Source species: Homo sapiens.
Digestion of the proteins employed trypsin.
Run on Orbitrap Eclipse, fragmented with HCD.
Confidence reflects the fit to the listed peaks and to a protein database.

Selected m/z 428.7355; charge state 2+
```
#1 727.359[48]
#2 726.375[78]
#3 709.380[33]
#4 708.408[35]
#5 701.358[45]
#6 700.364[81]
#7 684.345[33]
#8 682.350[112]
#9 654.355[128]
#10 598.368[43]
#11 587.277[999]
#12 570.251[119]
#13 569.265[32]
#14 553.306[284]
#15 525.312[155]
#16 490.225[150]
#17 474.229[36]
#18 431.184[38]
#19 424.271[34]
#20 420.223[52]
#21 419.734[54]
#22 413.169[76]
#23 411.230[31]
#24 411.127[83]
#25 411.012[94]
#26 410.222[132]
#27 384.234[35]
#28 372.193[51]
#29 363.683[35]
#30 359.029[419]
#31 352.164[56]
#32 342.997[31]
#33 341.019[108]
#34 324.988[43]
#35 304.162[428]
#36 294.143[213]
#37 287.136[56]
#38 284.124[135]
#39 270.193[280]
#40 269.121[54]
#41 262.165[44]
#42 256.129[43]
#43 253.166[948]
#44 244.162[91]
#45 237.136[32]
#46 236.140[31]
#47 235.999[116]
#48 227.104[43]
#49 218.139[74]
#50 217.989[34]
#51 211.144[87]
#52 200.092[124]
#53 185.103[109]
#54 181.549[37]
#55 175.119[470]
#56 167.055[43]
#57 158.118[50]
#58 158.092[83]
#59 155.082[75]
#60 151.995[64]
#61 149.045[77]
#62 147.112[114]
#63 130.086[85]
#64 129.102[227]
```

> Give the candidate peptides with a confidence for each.
LRPGEER
Probability: 99%

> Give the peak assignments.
{"internal PG": 155.082, "y1-NH3": 158.092, "y1": 175.119, "b2-NH3": 253.166, "b2": 270.193, "internal PGE": 284.124, "y2-NH3": 287.136, "y5^2": 294.143, "y2": 304.162, "y6-NH3^2": 363.683, "y6^2": 372.193, "internal PGEE": 413.169, "prec-H2O^2": 419.734, "prec-NH3^2": 420.223, "b4": 424.271, "y4": 490.225, "a5": 525.312, "b5": 553.306, "y5-H2O": 569.265, "y5-NH3": 570.251, "y5": 587.277, "a6": 654.355, "b6": 682.350}

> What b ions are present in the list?
b2, b4, b5 and b6.